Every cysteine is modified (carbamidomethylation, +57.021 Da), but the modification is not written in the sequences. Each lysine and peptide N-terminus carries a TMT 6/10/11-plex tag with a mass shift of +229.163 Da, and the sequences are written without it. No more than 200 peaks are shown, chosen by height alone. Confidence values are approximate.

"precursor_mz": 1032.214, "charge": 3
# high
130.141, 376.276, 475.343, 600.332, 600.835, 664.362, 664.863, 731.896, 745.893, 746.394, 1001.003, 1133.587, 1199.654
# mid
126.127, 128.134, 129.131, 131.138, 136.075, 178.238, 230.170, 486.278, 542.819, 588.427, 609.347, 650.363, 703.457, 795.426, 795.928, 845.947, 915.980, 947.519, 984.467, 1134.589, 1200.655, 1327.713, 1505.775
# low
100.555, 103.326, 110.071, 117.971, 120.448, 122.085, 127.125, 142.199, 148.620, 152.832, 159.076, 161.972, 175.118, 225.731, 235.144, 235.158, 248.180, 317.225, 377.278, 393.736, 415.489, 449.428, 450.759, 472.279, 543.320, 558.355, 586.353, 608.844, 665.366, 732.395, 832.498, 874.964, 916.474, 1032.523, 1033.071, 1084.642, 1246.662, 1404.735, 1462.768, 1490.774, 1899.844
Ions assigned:
b10++	664.362
b9++	600.332
y8	1133.587
b11++	745.893
y1	376.276
b11++ M+1	746.394
b10++ M+1	664.863
b9++ M+1	600.835
b9	1199.654
y2	475.343
reporter	130.141
reporter	129.131
reporter	131.138
b7++	486.278
y3	588.427
reporter	128.134
intact tag	230.170
Y immonium	136.075
reporter	126.127
y6	947.519
b12++ M+1	795.928
b12++	795.426
b9 M+1	1200.655
b8++	542.819
y4	703.457
b10	1327.713
b13++	845.947
y8 M+1	1134.589
b15-H2O++	915.980
y12	1505.775
b11	1490.774
b15-H2O++ M+1	916.474
y5	832.498
b8++ M+1	543.320
y11	1404.735
y1 M+1	377.278
b3	586.353
b6++	450.759
y9	1246.662
b5++	393.736
reporter	127.125
b10++ M+2	665.366
a3	558.355
int. TG	159.076
Leading candidate: RAEISNAIDQYVTGTIGEDEDLVK - firm, 99%
Formula: C128[13C]8H222N32[15N]2O47
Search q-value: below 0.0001
Protein match: Bifunctional purine biosynthesis protein ATIC (ATIC, A0ABI7ZRX7)
Position in protein: 484-507
Neutral mass: 3093.620 Da
Residues the ladder does not order: R1-E3, I4-S5, G14-T15, G17-E18

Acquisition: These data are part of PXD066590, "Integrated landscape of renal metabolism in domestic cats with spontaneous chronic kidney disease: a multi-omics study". The sample under study is from Felis catus. Conditions of this sample: material: kidney cortex. Digestion: trypsin. Instrument = Orbitrap Fusion Lumos.